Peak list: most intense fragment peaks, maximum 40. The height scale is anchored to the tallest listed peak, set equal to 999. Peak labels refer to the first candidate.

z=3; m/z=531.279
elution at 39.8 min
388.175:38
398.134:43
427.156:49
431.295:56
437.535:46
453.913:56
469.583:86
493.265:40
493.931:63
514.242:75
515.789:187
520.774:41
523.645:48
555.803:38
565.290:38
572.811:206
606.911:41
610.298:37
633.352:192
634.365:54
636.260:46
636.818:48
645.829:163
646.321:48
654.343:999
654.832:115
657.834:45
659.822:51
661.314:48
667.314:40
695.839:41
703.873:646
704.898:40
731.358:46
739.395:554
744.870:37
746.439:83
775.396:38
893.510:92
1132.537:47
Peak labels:
  431.295 y4
  633.352 y6
  746.439 y7
  893.510 y8
  515.789 y9++
  572.811 y10++
  654.343 y11++
  703.873 y12++
  469.583 y12+++
  739.395 y13++
  493.265 y13+++
  645.829 y11-NH3++
  514.242 internal VYNH
Candidates:
  (+43.01)-AAVYNHFISDGVKK	probable
Mods: carbamylation on the N-terminus
Calculated monoisotopic mass: 1590.8154 Da
Matched intensity: 72%
Taxon: Bos taurus
Measured neutral mass: 1590.815 Da

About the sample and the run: The sample under study is from Candidatus Lokiarchaeum ossiferum. The study asks which proteins interact with the archaeal actin homologue (Lokiactin) in the Asgard archaeon Candidatus Lokiarchaeum ossiferum, as part of work on actin-dependent protrusion dynamics and crawling motility. Formaldehyde-crosslinked enrichment cultures were lysed, and Lokiactin complexes were immunoprecipitated with an anti-Lokiactin antibody, with IgG beads as the negative control, in replicate pull-downs. The sample: material: formaldehyde-crosslinked cell lysate; treatment: IgG beads (control); extract: immunoprecipitation, on-bead digest. Digestion: trypsin. Acquired on timsTOF HT.